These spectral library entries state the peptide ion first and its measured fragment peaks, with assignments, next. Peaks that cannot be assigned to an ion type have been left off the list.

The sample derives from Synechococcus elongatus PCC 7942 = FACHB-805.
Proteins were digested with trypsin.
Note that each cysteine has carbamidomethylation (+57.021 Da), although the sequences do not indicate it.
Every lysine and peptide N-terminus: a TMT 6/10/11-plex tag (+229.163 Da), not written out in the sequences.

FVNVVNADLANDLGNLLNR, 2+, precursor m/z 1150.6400
- 120.081(11.51) <imm. F>
- 158.093(6.98) <y1-NH3>
- 175.119(32.84) <y1>
- 230.170(100.00) <intact tag>
- 272.136(4.81) <y2-NH3>
- 285.156(4.59) <internal-VNA>
- 349.244(16.36) <a1>
- 377.239(34.84) <b1>
- 448.313(8.91) <a2>
- 476.307(23.07) <b2>
- 562.354(4.54) <a3>
- 590.350(42.04) <b3>
- 661.424(18.43) <a4>
- 686.394(4.61) <y6>
- 689.419(24.41) <b4>
- 788.487(16.22) <b5>
- 799.478(42.87) <y7>
- 902.533(9.02) <b6>
- 1088.595(13.50) <b8>
- 1099.587(7.96) <y10>
- 1142.117(7.88) <prec-NH3++>
- 1212.671(27.59) <y11>
- 1327.698(6.04) <y12>
- 1398.735(6.27) <y13>
- 1495.754(5.66) <y14-NH3>
- 1501.789(5.01) <b12>
- 1512.778(15.92) <y14>
- 1611.847(14.34) <y15>
- 1710.914(5.30) <y16>
- 1824.960(11.87) <y17>
- 1924.034(10.11) <y18>
Confidence: 99%